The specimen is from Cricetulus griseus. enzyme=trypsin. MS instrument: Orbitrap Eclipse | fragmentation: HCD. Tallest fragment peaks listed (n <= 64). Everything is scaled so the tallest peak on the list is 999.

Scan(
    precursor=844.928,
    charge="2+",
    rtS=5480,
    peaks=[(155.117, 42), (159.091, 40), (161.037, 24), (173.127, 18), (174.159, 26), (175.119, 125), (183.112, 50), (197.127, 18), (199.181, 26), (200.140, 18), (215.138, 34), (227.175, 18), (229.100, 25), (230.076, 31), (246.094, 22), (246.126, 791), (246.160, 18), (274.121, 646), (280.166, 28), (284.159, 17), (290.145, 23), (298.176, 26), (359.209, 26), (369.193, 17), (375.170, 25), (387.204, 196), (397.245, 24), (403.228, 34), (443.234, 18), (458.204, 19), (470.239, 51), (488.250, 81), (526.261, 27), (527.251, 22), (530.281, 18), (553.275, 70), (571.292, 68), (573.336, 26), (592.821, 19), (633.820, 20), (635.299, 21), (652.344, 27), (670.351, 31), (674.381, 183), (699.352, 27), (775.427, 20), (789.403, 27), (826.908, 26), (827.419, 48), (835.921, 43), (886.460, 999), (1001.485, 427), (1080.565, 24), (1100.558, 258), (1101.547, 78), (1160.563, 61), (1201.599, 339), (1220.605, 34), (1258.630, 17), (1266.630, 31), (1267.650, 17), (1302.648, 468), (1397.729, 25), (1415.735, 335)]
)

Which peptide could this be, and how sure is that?
- C(cam)ILTTVDPDTGIIDR 99%

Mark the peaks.
y1 175.119, y2 290.145, y3 403.228, y5 573.336, y6 674.381, y7 789.403, y8 886.460, y9 1001.485, y10 1100.558, y11 1201.599, y12 1302.648, y13 1415.735, b2 274.121, b3 387.204, b4 488.250, y13-H2O 1397.729, b3-H2O 369.193, b4-H2O 470.239, b5-H2O 571.292, b6-H2O 670.351, a2 246.126, a3 359.209, p-H2O++ 835.921, int LT-H2O 197.127, int IL-CO 199.181, int LT 215.138, int IL 227.175

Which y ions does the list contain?
y1, y2, y3, y5, y6, y7, y8, y9, y10, y11, y12 and y13.

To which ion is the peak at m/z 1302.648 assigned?
Ion y12 is the peak at m/z 1302.648: the last 12 residues (TTVDPDTGIIDR), charge 1+.